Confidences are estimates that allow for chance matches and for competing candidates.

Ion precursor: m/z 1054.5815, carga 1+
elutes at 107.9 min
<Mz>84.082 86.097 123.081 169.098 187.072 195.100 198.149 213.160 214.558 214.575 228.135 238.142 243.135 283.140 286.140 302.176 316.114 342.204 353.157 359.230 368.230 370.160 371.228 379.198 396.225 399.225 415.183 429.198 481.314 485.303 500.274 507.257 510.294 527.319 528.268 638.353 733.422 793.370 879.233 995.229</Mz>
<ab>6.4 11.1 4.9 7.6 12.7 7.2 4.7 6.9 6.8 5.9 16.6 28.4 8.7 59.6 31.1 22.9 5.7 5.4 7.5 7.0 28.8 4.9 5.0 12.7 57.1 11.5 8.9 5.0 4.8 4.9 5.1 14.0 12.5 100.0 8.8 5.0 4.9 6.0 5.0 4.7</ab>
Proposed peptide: GEVLEPANLL
Assignment confidence: near certain
Mods: none
Elemental formula: C47H79N11O16
Mass error: +3.4 ppm
Bonds covered: 5 of 9
Source protein: V-type proton ATPase subunit D (ATP6V1D, Q9Y5K8)
Organism: Homo sapiens
Precursor neutral mass: 1053.574 Da
Residues the ladder does not order: G1-E2, P6-A7, N8-L10
Annotation: L/I immonium = 86.097, b2 = 187.072, int PAN = 283.140, b3 = 286.140, int EVL = 342.204, y3 = 359.230, a4 = 371.228, int PANL = 396.225, b4 = 399.225, a5 = 500.274, y5-NH3 = 510.294, y5 = 527.319, b5 = 528.268, y6-H2O = 638.353, b8-NH3 = 793.370

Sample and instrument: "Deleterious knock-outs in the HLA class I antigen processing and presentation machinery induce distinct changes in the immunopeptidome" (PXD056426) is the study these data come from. Sample organism: Homo sapiens. The sample: strain: HAP1; material: cultured cells; extract: HLA class I immunopeptides (W6/32 immunoprecipitation). There was no protease digestion in this experiment. Tandem mass spectra were obtained on Q Exactive HF by means of HCD fragmentation.